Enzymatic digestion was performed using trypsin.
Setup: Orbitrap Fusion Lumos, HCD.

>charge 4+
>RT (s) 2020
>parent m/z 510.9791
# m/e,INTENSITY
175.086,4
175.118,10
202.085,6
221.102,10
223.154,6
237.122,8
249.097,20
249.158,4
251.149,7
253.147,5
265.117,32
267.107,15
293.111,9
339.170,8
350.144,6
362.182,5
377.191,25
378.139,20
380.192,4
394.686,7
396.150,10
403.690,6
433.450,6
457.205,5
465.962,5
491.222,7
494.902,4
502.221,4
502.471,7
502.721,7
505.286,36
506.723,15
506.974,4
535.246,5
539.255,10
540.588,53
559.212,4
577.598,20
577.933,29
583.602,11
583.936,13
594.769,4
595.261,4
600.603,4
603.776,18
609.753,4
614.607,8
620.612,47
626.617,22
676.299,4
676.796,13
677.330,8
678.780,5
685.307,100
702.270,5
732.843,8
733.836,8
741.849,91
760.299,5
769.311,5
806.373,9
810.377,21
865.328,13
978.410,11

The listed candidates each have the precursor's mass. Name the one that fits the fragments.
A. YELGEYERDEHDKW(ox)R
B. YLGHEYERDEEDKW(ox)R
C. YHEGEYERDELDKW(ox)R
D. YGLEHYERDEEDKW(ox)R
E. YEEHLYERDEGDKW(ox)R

Choice E (YEEHLYERDEGDKW(ox)R).

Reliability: strong, 90%
Fragment assignments: 175.118 -> y1 | 223.154 -> HL-CO internal | 249.097 -> EH-H2O internal | 251.149 -> HL internal | 253.147 -> y3^2 | 265.117 -> a2 | 267.107 -> EH internal | 293.111 -> b2 | 339.170 -> y5^2 | 362.182 -> EHL-H2O internal | 377.191 -> y2 | 378.139 -> EEH-H2O internal | 380.192 -> EHL internal | 394.686 -> y6-H2O^2 | 396.150 -> EEH internal | 403.690 -> y6^2 | 457.205 -> y10^3 | 494.902 -> y11^3 | 505.286 -> y3 | 506.723 -> parent-NH3^4 | 506.974 -> parent-NH3^4 iso1 | 539.255 -> y8^2 | 540.588 -> y12^3 | 559.212 -> b4 | 583.602 -> y13^3 | 583.936 -> y13^3 iso1 | 594.769 -> y9-H2O^2 | 595.261 -> y9-NH3^2 | 603.776 -> y9^2 | 609.753 -> b9-NH3^2 | 626.617 -> y14^3 | 676.299 -> y10-H2O^2 | 676.796 -> y10-NH3^2 | 677.330 -> y5 | 685.307 -> y10^2 | 732.843 -> y11-H2O^2 | 741.849 -> y11^2 | 760.299 -> b12-NH3^2 | 806.373 -> y6 | 810.377 -> y12^2